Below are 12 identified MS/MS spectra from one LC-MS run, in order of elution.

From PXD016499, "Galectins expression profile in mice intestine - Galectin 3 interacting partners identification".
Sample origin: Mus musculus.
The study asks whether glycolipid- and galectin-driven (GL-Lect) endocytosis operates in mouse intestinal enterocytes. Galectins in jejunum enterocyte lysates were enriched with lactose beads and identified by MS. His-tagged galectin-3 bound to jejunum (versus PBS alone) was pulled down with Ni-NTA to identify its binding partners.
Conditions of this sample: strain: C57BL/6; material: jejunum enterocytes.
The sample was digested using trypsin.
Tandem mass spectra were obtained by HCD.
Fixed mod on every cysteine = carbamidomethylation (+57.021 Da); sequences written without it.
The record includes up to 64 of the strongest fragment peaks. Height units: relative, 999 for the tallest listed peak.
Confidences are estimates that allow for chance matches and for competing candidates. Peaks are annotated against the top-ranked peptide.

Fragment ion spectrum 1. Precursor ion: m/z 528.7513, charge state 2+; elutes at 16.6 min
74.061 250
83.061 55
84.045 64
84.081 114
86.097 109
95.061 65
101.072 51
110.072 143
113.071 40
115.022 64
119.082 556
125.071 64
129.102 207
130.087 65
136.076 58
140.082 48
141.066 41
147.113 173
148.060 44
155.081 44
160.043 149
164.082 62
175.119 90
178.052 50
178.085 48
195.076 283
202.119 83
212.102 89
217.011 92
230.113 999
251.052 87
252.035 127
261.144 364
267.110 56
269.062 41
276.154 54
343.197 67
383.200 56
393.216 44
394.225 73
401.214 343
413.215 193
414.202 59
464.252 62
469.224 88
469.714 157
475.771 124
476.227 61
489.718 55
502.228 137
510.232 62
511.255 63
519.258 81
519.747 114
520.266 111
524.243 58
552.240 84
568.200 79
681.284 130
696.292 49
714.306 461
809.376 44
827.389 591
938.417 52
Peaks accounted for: 147.113 (y1+) | 276.154 (y2+) | 413.215 (y3+) | 714.306 (y6+) | 827.389 (y7+) | 414.202 (y7++) | 230.113 (b2+) | 343.197 (b3+) | 129.102 (y1-H2O+) | 130.087 (y1-NH3+) | 510.232 (y4-H2O+) | 696.292 (y6-H2O+) | 809.376 (y7-H2O+) | 938.417 (y8-NH3+) | 469.224 (y8-H2O++) | 469.714 (y8-NH3++) | 212.102 (b2-H2O+) | 511.255 (b5-H2O+) | 74.061 (a1+) | 202.119 (a2+) | 519.747 (precursor-H2O++) | 267.110 (internal-HE) | 84.045 (immonium E-H2O) | 84.081 (immonium K-NH3) | 86.097 (immonium L/I) | 101.072 (immonium Q) | 110.072 (immonium H)
Putative peptide: TQLGEDHEK
Estimated confidence: firm, 99%

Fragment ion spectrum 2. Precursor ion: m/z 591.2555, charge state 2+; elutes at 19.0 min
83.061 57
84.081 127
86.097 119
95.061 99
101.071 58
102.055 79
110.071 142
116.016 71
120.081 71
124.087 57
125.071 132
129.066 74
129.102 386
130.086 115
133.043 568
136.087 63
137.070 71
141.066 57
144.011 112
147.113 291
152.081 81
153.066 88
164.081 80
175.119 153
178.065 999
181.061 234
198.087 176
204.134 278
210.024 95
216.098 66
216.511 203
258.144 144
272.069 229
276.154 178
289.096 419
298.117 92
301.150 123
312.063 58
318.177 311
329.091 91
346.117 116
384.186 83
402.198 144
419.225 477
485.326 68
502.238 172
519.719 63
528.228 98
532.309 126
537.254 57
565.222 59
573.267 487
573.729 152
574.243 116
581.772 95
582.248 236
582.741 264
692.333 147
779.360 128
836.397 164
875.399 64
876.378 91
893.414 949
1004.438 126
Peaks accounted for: 147.113 (y1+) | 204.134 (y2+) | 318.177 (y3+) | 419.225 (y4+) | 532.309 (y5+) | 692.333 (y6+) | 836.397 (y8+) | 893.414 (y9+) | 289.096 (b2+) | 346.117 (b3+) | 129.102 (y1-H2O+) | 130.086 (y1-NH3+) | 301.150 (y3-NH3+) | 402.198 (y4-NH3+) | 258.144 (y5-NH3++) | 875.399 (y9-H2O+) | 1004.438 (y10-NH3+) | 502.238 (y10-H2O++) | 272.069 (b2-NH3+) | 329.091 (b3-NH3+) | 133.043 (a1+) | 582.248 (precursor-H2O++) | 582.741 (precursor-NH3++) | 198.087 (internal-TN-H2O) | 216.098 (internal-TN) | 84.081 (immonium K-NH3) | 86.097 (immonium L/I) | 101.071 (immonium Q)
Putative peptide: CQGGSCITNGK
Estimated confidence: firm, 99%

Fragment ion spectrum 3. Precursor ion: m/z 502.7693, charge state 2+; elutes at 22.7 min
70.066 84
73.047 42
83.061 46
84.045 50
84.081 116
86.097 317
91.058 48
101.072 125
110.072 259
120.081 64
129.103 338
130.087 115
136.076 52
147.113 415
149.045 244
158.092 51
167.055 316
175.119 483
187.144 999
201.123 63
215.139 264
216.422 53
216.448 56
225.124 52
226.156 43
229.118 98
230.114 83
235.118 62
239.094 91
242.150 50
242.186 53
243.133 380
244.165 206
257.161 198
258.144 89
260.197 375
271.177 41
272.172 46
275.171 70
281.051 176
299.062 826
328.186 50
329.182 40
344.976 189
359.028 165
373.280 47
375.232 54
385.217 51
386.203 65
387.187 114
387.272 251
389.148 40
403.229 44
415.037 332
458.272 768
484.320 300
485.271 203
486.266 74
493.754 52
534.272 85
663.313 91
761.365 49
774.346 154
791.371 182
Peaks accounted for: 147.113 (y1+) | 275.171 (y2+) | 403.229 (y3+) | 534.272 (y4+) | 243.133 (b2+) | 129.103 (y1-H2O+) | 130.087 (y1-NH3+) | 257.161 (y2-H2O+) | 258.144 (y2-NH3+) | 385.217 (y3-H2O+) | 386.203 (y3-NH3+) | 225.124 (b2-H2O+) | 215.139 (a2+) | 493.754 (precursor-NH3++) | 84.045 (immonium E-H2O) | 84.081 (immonium K-NH3) | 86.097 (immonium L/I) | 101.072 (immonium Q)
Putative peptide: LEQVMQQK with an M+1 precursor
Estimated confidence: good, 85%

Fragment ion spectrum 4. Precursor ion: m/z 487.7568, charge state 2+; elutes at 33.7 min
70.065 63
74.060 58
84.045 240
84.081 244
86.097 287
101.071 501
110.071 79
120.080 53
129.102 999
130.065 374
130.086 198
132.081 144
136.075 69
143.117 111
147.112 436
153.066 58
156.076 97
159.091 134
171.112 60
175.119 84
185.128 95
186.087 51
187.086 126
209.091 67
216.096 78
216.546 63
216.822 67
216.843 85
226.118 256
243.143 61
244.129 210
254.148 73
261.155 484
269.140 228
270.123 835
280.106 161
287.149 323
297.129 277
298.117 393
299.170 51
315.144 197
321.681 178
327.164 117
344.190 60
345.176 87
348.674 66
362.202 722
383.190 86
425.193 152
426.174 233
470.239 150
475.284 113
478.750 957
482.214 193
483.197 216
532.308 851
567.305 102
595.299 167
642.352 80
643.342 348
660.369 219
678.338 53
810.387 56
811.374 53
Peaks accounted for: 147.112 (y1+) | 261.155 (y2+) | 362.202 (y3+) | 475.284 (y4+) | 532.308 (y5+) | 660.369 (y6+) | 315.144 (b2+) | 129.102 (y1-H2O+) | 130.086 (y1-NH3+) | 243.143 (y2-H2O+) | 244.129 (y2-NH3+) | 344.190 (y3-H2O+) | 345.176 (y3-NH3+) | 642.352 (y6-H2O+) | 643.342 (y6-NH3+) | 321.681 (y6-H2O++) | 298.117 (b2-NH3+) | 425.193 (b3-H2O+) | 426.174 (b3-NH3+) | 482.214 (b4-H2O+) | 483.197 (b4-NH3+) | 595.299 (b5-H2O+) | 810.387 (b7-H2O+) | 811.374 (b7-NH3+) | 101.071 (a1+) | 287.149 (a2+) | 478.750 (precursor-H2O++) | 143.117 (internal-GI-CO) | 171.112 (internal-GI) | 186.087 (internal-QG) | 216.096 (internal-TN) | 299.170 (internal-QGI) | 74.060 (immonium T) | 84.045 (immonium Q-NH3) | 84.081 (immonium K-NH3) | 86.097 (immonium L/I) | 159.091 (immonium W)
Putative peptide: QWQGITNK
Estimated confidence: firm, 99%

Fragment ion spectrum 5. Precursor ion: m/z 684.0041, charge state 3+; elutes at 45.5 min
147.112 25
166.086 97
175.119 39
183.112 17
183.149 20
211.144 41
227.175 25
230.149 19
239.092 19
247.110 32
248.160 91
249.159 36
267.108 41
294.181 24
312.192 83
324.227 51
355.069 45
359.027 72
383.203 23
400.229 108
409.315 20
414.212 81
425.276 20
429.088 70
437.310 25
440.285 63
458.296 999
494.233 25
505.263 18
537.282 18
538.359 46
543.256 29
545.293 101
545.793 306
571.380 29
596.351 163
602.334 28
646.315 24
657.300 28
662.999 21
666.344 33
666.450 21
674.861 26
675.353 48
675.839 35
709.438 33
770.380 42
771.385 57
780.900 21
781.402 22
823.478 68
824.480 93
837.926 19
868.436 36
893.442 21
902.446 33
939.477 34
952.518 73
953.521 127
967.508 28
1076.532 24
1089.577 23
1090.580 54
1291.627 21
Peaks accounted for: 147.112 (y1+) | 505.263 (y5+) | 868.436 (y8+) | 939.477 (y9+) | 1076.532 (y10+) | 1291.627 (y12+) | 646.315 (y12++) | 780.900 (y15++) | 837.926 (y16++) | 902.446 (y17++) | 247.110 (b2+) | 893.442 (y17-H2O++) | 183.112 (b2-CH4SO+) | 781.402 (y15++ isotope)
Putative peptide: VM(+15.99)ENGLVSQHAYTVTGAEK
Estimated confidence: good, 90%
Looks chimeric with: YLHENLPVPQR, 2+, precursor 683.37. Ions: 175.119 (y1+) | 400.229 (y3+) | 414.212 (b3+) | 543.256 (b4+) | 596.351 (y5+) | 657.300 (b5+) | 709.438 (y6+) | 770.380 (b6+) | 823.478 (y7+) | 952.518 (y8+) | 1089.577 (y9+)

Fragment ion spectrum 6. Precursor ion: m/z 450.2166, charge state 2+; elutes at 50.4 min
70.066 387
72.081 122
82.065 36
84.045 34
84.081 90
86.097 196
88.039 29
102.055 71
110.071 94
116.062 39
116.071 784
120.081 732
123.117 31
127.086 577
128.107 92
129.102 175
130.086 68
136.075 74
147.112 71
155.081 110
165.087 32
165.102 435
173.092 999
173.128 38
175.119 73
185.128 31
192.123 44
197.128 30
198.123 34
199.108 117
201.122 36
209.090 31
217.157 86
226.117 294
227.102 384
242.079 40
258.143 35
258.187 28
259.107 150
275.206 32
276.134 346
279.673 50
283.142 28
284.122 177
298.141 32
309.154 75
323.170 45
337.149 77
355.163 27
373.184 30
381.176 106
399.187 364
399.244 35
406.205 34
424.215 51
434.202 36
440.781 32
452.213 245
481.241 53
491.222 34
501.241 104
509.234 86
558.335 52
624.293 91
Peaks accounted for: 116.071 (y1+) | 173.092 (y2+) | 399.187 (y4+) | 624.293 (y7+) | 276.134 (b2+) | 373.184 (b3+) | 501.241 (b5+) | 155.081 (y2-H2O+) | 284.122 (y3-H2O+) | 381.176 (y4-H2O+) | 452.213 (y5-H2O+) | 509.234 (y6-H2O+) | 259.107 (b2-NH3+) | 198.123 (internal-QP-CO) | 199.108 (internal-PE-CO) | 209.090 (internal-PE-H2O) | 226.117 (internal-QP) | 227.102 (internal-PE) | 298.141 (internal-APE) | 323.170 (internal-PGAP) | 355.163 (internal-GAPE) | 70.066 (immonium P) | 84.045 (immonium E-H2O) | 102.055 (immonium E) | 120.081 (immonium F)
Putative peptide: FQPGAPEGP
Estimated confidence: firm, 98%

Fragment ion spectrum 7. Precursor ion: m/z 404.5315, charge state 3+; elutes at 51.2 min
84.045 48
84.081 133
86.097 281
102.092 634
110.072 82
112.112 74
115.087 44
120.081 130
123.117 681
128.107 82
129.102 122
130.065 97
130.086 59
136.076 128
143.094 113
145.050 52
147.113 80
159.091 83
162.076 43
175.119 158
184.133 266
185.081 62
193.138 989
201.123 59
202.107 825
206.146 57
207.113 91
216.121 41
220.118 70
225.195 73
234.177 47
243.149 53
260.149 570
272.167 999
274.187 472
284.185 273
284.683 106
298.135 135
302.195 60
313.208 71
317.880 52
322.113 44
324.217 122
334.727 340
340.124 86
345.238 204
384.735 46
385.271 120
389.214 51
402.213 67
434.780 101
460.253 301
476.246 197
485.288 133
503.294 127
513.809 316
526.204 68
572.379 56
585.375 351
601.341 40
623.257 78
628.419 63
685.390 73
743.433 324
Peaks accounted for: 175.119 (y1+) | 274.187 (y2+) | 389.214 (y3+) | 476.246 (y4+) | 340.124 (b3+) | 526.204 (b4+) | 623.257 (b5+) | 322.113 (b3-H2O+) | 86.097 (immonium L/I) | 110.072 (immonium H) | 159.091 (immonium W)
Putative peptide: SDHWPLSDVR
Estimated confidence: good, 90%

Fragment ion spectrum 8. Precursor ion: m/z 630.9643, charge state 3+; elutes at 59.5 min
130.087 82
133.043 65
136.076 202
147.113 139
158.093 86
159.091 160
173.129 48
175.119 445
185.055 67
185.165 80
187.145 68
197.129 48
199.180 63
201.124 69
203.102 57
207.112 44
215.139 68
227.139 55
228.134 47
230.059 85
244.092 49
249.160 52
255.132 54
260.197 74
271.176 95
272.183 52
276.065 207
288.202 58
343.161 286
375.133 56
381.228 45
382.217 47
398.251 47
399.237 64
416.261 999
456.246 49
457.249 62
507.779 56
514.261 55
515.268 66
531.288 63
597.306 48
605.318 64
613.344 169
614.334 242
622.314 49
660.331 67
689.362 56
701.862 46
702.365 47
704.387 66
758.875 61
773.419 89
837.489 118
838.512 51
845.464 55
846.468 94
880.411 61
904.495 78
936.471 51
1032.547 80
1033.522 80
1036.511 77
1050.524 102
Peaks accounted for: 147.113 (y1+) | 260.197 (y2+) | 837.489 (y7+) | 701.862 (y12++) | 758.875 (y13++) | 276.065 (b2+) | 375.133 (b3+) | 130.087 (y1-NH3+) | 133.043 (a1+) | 136.076 (immonium Y) | 702.365 (y12++ isotope)
Putative peptide: CDVNGQNEHPVFAYLK
Estimated confidence: good, 90%

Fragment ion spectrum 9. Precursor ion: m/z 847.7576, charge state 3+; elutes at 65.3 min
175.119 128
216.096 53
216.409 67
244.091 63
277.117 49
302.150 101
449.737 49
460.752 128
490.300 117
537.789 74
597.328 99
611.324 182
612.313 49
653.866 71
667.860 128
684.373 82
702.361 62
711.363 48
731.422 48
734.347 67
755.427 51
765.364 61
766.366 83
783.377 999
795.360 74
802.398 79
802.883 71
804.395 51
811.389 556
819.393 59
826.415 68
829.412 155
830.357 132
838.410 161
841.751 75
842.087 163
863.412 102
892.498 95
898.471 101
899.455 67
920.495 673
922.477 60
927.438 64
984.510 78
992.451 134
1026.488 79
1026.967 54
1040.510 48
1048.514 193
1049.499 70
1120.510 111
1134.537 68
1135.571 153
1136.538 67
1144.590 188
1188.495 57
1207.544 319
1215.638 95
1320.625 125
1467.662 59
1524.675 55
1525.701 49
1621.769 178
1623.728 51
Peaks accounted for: 175.119 (y1+) | 490.300 (y4+) | 863.412 (y7+) | 992.451 (y8+) | 1120.510 (y9+) | 1207.544 (y10+) | 1320.625 (y11+) | 734.347 (y12++) | 1621.769 (y14+) | 811.389 (y14++) | 1136.538 (y20++) | 684.373 (b6+) | 920.495 (b8+) | 460.752 (b8++) | 537.789 (b10++) | 611.324 (b11++) | 667.860 (b12++) | 1026.488 (b18++) | 802.883 (y14-NH3++) | 892.498 (a8+) | 841.751 (precursor-H2O+++) | 842.087 (precursor-NH3+++) | 216.096 (internal-SQ) | 302.150 (internal-PGF)
Putative peptide: LRDEAVVHPGFLSQEEEDTLTR
Estimated confidence: firm, 99%

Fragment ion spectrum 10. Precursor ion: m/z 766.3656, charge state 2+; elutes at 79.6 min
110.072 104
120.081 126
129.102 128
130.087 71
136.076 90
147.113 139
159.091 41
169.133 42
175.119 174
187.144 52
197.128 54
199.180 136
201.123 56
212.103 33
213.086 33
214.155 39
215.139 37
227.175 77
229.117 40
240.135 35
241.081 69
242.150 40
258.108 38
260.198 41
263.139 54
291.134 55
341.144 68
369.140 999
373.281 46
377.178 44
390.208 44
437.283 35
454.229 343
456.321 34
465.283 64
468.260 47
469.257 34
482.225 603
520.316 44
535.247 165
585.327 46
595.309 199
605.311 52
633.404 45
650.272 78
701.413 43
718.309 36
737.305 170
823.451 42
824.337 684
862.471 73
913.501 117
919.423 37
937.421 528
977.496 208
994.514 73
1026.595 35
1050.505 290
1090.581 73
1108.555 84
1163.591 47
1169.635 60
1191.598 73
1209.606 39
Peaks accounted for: 175.119 (y1+) | 377.178 (y3+) | 535.247 (y5+) | 650.272 (y6+) | 737.305 (y7+) | 824.337 (y8+) | 937.421 (y9+) | 1050.505 (y10+) | 1163.591 (y11+) | 241.081 (b2+) | 369.140 (b3+) | 482.225 (b4+) | 595.309 (b5+) | 213.086 (a2+) | 341.144 (a3+) | 454.229 (a4+) | 201.123 (internal-LS) | 214.155 (internal-QI-CO) | 242.150 (internal-QI) | 258.108 (internal-EQ)
Putative peptide: (-17.03)-QEQILLSSDSASDR
Estimated confidence: firm, 99%
Looks chimeric with: IITHPNFNGNTLDNDIM(+15.99)LIK, 3+, precursor 767.06. Ions: 147.113 (y1+) | 227.175 (b2+) | 260.198 (y2+) | 373.281 (y3+) | 465.283 (b4+) | 520.316 (y4+) | 633.404 (y5+) | 823.451 (b7+) | 862.471 (y7+) | 977.496 (y8+) | 994.514 (b9+) | 1090.581 (y9+) | 1108.555 (b10+) | 1209.606 (b11+)

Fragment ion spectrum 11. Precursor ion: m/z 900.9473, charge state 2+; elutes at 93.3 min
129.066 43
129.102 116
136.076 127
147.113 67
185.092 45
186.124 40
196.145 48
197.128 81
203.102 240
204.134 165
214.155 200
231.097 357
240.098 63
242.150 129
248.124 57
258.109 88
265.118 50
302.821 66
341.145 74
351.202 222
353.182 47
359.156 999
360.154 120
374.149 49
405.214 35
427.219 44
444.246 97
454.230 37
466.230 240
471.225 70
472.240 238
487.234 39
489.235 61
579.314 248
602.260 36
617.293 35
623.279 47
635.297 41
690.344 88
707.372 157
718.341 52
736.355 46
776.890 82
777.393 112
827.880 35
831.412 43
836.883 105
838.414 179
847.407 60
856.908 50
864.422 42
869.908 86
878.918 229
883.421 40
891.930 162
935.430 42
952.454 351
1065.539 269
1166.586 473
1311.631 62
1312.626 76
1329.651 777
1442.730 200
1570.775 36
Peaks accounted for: 147.113 (y1+) | 204.134 (y2+) | 351.202 (y3+) | 466.230 (y4+) | 579.314 (y5+) | 707.372 (y6+) | 838.414 (y7+) | 952.454 (y8+) | 1065.539 (y9+) | 1166.586 (y10+) | 1329.651 (y11+) | 1442.730 (y12+) | 231.097 (b2+) | 359.156 (b3+) | 472.240 (b4+) | 635.297 (b5+) | 736.355 (b6+) | 129.102 (y1-H2O+) | 186.124 (y2-H2O+) | 690.344 (y6-NH3+) | 935.430 (y8-NH3+) | 1311.631 (y11-H2O+) | 1312.626 (y11-NH3+) | 776.890 (y13-H2O++) | 777.393 (y13-NH3++) | 341.145 (b3-H2O+) | 454.230 (b4-H2O+) | 617.293 (b5-H2O+) | 718.341 (b6-H2O+) | 203.102 (a2+) | 444.246 (a4+) | 214.155 (internal-QI-CO) | 240.098 (internal-EQ-H2O) | 242.150 (internal-QI) | 258.109 (internal-EQ) | 265.118 (internal-YT) | 374.149 (internal-NMQ) | 405.214 (internal-QIY) | 487.234 (internal-LNMQ) | 136.076 (immonium Y)
Putative peptide: TEQIYTLNMQLDFGK
Estimated confidence: firm, 99%

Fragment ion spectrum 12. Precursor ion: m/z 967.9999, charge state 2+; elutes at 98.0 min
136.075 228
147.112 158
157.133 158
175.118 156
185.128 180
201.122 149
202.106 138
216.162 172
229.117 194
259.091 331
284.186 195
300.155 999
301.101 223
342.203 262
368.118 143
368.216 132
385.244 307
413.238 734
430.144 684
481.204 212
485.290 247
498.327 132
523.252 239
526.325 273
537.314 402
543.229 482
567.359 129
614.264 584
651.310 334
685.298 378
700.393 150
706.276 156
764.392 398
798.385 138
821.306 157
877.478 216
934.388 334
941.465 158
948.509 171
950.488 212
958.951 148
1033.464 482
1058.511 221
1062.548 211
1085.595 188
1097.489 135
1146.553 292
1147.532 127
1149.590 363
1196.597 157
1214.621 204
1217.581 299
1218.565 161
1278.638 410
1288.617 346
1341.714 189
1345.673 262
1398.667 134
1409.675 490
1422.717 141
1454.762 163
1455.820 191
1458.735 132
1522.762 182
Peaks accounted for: 147.112 (y1+) | 523.252 (y5+) | 651.310 (y6+) | 764.392 (y7+) | 877.478 (y8+) | 948.509 (y9+) | 1062.548 (y10+) | 1149.590 (y11+) | 1278.638 (y12+) | 1409.675 (y13+) | 1522.762 (y14+) | 185.128 (b2+) | 300.155 (b3+) | 413.238 (b4+) | 526.325 (b5+) | 1058.511 (b10+) | 201.122 (y2-NH3+) | 700.393 (y7-CH4SO+) | 1085.595 (y11-CH4SO+) | 1345.673 (y13-CH4SO+) | 157.133 (a2+) | 385.244 (a4+) | 498.327 (a5+) | 342.203 (internal-LDL)
Putative peptide: ALDLLMESNAIIQSM(+15.99)AAK
Estimated confidence: firm, 99%